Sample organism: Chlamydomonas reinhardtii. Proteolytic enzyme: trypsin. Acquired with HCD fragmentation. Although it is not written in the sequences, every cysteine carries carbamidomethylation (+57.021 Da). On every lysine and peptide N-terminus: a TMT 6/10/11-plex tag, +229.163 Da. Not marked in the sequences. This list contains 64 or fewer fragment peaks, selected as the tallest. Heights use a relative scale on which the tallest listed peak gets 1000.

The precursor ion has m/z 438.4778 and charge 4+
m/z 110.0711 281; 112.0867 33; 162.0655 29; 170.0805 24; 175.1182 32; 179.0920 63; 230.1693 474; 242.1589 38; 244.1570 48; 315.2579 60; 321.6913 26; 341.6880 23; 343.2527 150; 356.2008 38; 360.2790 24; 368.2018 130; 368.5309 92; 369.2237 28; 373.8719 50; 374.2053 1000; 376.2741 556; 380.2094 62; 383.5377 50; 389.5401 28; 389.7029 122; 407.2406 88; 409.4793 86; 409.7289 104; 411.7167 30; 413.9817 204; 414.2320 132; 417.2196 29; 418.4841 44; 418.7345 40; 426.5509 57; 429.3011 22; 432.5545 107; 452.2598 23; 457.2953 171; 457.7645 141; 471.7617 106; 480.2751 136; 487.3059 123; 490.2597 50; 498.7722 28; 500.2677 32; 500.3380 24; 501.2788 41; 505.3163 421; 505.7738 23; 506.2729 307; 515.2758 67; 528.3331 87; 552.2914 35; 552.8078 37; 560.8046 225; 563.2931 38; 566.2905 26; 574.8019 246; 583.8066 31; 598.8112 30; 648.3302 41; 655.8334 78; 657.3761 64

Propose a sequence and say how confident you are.
LNAERES[+79.9663]HEK (confidence 99%)

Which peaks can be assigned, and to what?
y1 +K = 376.2741, y2 +E = 505.3163, y3^2 +H = 321.6913, b1 +L = 343.2527, b2 +N = 457.2953, b3 +A = 528.3331, b4 +E = 657.3761, b5^2 +R = 407.2406, b6^2 +E = 471.7617, y2-H2O = 487.3059, y2-H2O^2 = 244.1570, y4-H3PO4^2 = 356.2008, y6-H3PO4^2 = 498.7722, y7-H3PO4^2 = 563.2931, y8-H3PO4^2 = 598.8112, y9-H3PO4^2 = 655.8334, b7-H3PO4^2 = 506.2729, b8-H3PO4^2 = 574.8019, a1 = 315.2579, a2 = 429.3011, a3 = 500.3380, parent-H3PO4^4 = 413.9817, immonium H = 110.0711, immonium R-NH3 = 112.0867, whole tag = 230.1693, parent-H3PO4^4+i = 414.2320

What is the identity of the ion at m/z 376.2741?
The peak at m/z 376.2741 is y1: the last residue (K), charge 1+.

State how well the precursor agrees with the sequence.
The computed m/z is 438.4777; the error is therefore +0.2 ppm.